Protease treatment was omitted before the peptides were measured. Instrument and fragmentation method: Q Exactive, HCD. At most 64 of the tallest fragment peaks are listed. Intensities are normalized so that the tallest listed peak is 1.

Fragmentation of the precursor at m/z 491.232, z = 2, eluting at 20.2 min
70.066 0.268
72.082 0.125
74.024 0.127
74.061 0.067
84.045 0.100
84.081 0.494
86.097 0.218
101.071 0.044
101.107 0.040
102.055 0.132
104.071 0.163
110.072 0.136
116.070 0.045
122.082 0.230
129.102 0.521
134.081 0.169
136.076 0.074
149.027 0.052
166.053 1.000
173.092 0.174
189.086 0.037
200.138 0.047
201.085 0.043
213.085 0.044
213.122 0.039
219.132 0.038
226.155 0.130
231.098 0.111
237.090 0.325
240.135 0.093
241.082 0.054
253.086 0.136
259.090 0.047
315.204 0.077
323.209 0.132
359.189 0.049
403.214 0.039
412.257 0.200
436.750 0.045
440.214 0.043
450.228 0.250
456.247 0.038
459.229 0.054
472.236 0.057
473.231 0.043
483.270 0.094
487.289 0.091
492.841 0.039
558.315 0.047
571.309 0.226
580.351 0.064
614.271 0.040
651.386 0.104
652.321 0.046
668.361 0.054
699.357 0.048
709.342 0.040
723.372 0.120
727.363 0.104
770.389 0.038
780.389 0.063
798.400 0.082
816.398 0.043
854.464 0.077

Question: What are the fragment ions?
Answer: 166.053: y1 +M[Oxidation], 237.090: y2 +A, 652.321: y6, 723.372: y7 +A, 259.090: b2 +EE, 816.398: b8, 173.092: y2-CH4SO, 241.082: b2-H2O, 440.214: b4-H2O, 614.271: b6-H2O, 727.363: b7-H2O, 798.400: b8-H2O, 102.055: a1, 231.098: a2, 459.229: p-CH4SO++, 359.189: internal SSLA, 84.045: E-H2O immonium, 84.081: K-NH3 immonium, 86.097: L/I immonium, 101.107: K immonium

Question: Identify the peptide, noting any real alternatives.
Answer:
1. EEAKSSLAM[Oxidation]	0.99

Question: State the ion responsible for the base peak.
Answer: That peak, m/z 166.053, is y1: the last residue (M), charge 1+.

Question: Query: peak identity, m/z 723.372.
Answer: The ion at m/z 723.372 is y7, corresponding to the last 7 residues (AKSSLAM), charge 1+.